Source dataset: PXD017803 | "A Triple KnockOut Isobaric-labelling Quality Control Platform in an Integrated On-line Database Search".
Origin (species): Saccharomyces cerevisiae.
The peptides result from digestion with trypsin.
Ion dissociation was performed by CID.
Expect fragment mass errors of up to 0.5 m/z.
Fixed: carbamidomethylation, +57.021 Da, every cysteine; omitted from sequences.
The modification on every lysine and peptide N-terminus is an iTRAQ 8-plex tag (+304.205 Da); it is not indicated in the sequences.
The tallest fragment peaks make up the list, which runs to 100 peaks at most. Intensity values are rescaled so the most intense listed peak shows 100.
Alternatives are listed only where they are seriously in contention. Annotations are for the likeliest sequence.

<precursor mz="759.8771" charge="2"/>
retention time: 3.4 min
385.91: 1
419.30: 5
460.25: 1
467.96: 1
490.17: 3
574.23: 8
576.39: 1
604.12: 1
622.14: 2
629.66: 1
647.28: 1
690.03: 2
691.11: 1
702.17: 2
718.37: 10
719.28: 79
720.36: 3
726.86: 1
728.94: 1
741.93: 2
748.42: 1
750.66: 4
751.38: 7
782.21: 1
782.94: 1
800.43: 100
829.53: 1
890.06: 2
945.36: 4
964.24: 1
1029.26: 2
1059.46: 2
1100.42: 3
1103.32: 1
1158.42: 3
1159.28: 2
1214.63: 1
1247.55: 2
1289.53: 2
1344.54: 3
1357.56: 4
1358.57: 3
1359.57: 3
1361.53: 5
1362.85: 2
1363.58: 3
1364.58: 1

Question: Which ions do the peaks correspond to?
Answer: 419.30 b1 | 490.17 b2 | 574.23 y5 | 719.28 b4 | 720.36 b4+i | 800.43 y7 | 945.36 b6 | 1029.26 y9 | 1059.46 b7 | 1100.42 y10 | 1158.42 b8 | 1159.28 b8+i | 1344.54 b10

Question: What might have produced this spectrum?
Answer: NANDPENVGER (prob. 0.99)

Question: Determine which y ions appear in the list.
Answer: y5, y7, y9 and y10.

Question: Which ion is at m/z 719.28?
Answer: The peak at m/z 719.28 is b4: the first 4 residues (NAND), charge 1+.

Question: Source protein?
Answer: Pleiotropic ABC efflux transporter of multiple drugs (PDR5, P33302), residues 826 to 836.